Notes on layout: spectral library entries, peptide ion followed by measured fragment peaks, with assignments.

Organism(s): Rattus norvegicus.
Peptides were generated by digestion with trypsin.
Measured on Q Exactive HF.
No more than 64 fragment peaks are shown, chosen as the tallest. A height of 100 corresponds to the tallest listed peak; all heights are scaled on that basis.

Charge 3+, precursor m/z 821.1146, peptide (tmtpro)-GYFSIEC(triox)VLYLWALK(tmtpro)
120.081 20 F immonium
136.076 45 Y immonium
141.102 3
159.092 28 W immonium
183.149 3
215.066 4
230.129 3 int WA-28
230.170 6
233.180 4
235.119 5
249.160 7 int LY-28
258.124 5 int WA
272.175 3 int LW-28
277.155 6 int LY
286.103 9
300.171 7 int LW
305.214 8 tag ion
323.225 3
348.203 4
348.257 14
352.117 3
362.235 7 b1
385.172 3
388.288 5
451.320 78 y1
461.284 3
463.234 3 int YLW
481.159 4 int SIEC(triox)
497.304 3 a2
525.299 24 b2
552.233 4
564.404 70 y2
566.325 4
576.317 3 int LYLW
580.228 4
580.362 6
635.441 66 y3
644.372 4 a3
672.368 50 b3
713.395 9
741.389 18 b4-18
747.382 6
759.399 43 b4
844.490 3 a5
854.473 23 b5-18
860.466 4
872.483 49 b5
934.604 13 y5
939.489 4
1001.526 54 b6
1007.534 3
1044.568 59
1070.548 72
1078.571 4
1097.669 7 y6
1134.511 4 b7-18
1152.519 56 b7
1169.616 100
1223.595 6 a8
1251.588 25 b8
1364.672 9 b9
2540.288 13
2653.373 5
2781.431 4
P(correct): 90%

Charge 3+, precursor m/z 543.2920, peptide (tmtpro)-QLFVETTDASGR
110.071 88
120.081 100 F immonium
136.076 9
158.092 6 y1-17
175.119 11 y1
185.092 5
187.144 7
201.123 4 int VE-28
229.118 5 int VE
230.170 8
233.180 5
305.214 17 tag ion
319.173 6 y3
323.225 17
372.223 22
388.288 5
390.210 32 y4
392.247 21
405.278 4 a1
405.761 6
418.298 6
433.273 58 b1
440.283 11
447.256 5
451.320 33
477.336 8
487.321 6
505.237 20 y5
505.331 60
518.362 9 a2
546.357 83 b2
566.346 8
602.383 9
606.284 20 y6
614.389 8
622.851 5
623.369 34
642.390 49
665.431 13 a3
693.426 62 b3
697.432 14
699.411 15
707.332 33 y7
715.443 6
725.427 47
770.437 15
771.440 20
792.494 13 b4
811.518 14
818.364 16 y8-18
836.374 35 y8
884.523 6
901.495 4
917.431 5 y9-18
921.537 5 b5
928.575 7
935.443 16 y9
970.472 5
1065.635 4
1103.616 5
1131.610 22
1216.700 8
1469.834 5
1626.969 5
P(correct): 99%